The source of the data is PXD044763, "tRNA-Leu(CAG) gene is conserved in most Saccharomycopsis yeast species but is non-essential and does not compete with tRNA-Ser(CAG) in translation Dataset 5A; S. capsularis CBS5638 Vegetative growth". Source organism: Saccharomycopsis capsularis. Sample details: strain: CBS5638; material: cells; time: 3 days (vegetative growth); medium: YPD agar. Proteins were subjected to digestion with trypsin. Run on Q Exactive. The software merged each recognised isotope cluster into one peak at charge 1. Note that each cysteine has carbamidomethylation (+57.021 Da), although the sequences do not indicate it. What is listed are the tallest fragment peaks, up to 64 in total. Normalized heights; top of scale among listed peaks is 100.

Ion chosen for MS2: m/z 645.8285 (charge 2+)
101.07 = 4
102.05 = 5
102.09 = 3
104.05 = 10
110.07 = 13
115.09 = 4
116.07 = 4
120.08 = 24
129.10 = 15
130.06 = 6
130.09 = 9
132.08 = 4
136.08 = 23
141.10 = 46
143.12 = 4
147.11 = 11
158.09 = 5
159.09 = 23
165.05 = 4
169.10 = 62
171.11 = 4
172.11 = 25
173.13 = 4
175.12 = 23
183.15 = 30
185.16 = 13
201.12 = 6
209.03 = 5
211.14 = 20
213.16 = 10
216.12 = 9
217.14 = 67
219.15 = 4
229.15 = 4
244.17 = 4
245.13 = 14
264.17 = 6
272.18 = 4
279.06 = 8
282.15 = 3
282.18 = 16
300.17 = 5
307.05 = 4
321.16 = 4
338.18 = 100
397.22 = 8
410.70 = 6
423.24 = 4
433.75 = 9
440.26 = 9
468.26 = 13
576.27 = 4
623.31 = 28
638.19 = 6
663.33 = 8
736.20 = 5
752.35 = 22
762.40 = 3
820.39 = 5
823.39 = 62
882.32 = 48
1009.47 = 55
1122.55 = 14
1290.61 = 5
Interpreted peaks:
- 175.12: y1
- 338.18: y2
- 623.31: y5
- 752.35: y6
- 823.39: y7
- 1009.47: y8
- 1122.55: y9
- 169.10: b2
- 282.18: b3
- 468.26: b4
- 158.09: y1-NH3
- 321.16: y2-NH3
- 264.17: b3-H2O
- 141.10: a2
- 440.26: a4
- 143.12: GL-CO internal
- 171.11: GL internal
- 183.15: PL-CO internal
- 211.14: PL internal
- 272.18: LW-CO internal
- 300.17: LW internal
- 397.22: PLW internal
- 102.05: immonium E
- 136.08: immonium Y
- 159.09: immonium W
Peptide candidates:
* APLWAEGLDYR	confident, 99%
Elemental formula: C60H87N15O17; Calculated mass: 1289.6404 Da; Share of listed intensity explained: 60%; Bonds covered: 7 of 10; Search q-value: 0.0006